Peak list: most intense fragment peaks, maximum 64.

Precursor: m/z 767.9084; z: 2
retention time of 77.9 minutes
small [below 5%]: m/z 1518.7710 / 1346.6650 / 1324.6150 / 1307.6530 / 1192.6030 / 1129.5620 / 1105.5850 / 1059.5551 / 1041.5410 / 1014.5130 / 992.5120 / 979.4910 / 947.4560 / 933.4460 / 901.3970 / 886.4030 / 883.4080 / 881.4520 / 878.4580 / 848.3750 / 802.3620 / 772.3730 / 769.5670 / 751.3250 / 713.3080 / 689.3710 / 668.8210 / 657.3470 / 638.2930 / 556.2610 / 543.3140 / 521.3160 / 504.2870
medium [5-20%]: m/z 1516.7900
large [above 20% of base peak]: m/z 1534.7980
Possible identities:
1. KVDSLNDEINFLK (prob. 99%)
Theoretical neutral mass: 1533.8039 Da
Error: -1.1 ppm
Source protein: Keratin, type II cytoskeletal 4 (KRT4, P19013)
Protein positions: 261-273
Protein's organism: Homo sapiens
Observed mass: 1533.802 Da
Marked peaks: y4-NH3 at 504.2870 | y4 at 521.3160 | b5 at 543.3140 | b10-NH3++ at 556.2610 | b6 at 657.3470 | b7 at 772.3730 | y7 at 878.4580 | b8-H2O at 883.4080 | y8 at 992.5120 | b9 at 1014.5130 | y9 at 1105.5850 | y10 at 1192.6030 | y11 at 1307.6530

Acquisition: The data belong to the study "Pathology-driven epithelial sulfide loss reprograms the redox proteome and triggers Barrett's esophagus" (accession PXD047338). Organism: Homo sapiens. The sample: material: esophageal biopsy. The peptides come from proteins digested with trypsin. The mass spectrometer was timsTOF Pro 2.